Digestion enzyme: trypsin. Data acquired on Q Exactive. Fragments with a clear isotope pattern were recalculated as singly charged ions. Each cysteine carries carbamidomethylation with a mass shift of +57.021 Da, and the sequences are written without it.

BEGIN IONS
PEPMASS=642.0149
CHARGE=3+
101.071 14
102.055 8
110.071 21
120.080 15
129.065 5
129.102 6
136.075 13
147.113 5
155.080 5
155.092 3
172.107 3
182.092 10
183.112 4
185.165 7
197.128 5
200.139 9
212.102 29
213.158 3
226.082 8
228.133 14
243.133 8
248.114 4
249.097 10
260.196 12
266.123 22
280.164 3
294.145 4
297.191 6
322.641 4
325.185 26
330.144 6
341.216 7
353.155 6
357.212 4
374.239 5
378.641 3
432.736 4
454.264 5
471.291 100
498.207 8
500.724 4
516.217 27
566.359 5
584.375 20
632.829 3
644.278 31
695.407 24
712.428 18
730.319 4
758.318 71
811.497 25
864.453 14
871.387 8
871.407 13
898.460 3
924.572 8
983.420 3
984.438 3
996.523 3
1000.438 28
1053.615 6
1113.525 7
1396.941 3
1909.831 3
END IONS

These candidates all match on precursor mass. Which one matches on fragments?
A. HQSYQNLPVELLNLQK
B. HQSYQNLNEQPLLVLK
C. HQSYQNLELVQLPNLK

C, HQSYQNLELVQLPNLK.

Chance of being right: 0.99
Interpreted peaks: Imm-Q (101.071), Imm-E (102.055), Imm-H (110.071), y1-H2O (129.102), Imm-Y (136.075), y1 (147.113), internal-LV-CO (185.165), internal-NL-CO (200.139), internal-PN (212.102), internal-LV (213.158), internal-NL (228.133), internal-LE (243.133), b2-H2O (248.114), b2-NH3 (249.097), y2 (260.196), b2 (266.123), b5++ (322.641), internal-LPN (325.185), internal-LVQ (341.216), b3 (353.155), y3-NH3 (357.212), y3 (374.239), y4-NH3 (454.264), y4 (471.291), b4-H2O (498.207), b8++ (500.724), b4 (516.217), y5 (584.375), b5 (644.278), y6-NH3 (695.407), y6 (712.428), a6 (730.319), b6 (758.318), y7 (811.497), b7 (871.407), y8 (924.572), b8-NH3 (983.420), b8 (1000.438), y9 (1053.615), b9 (1113.525)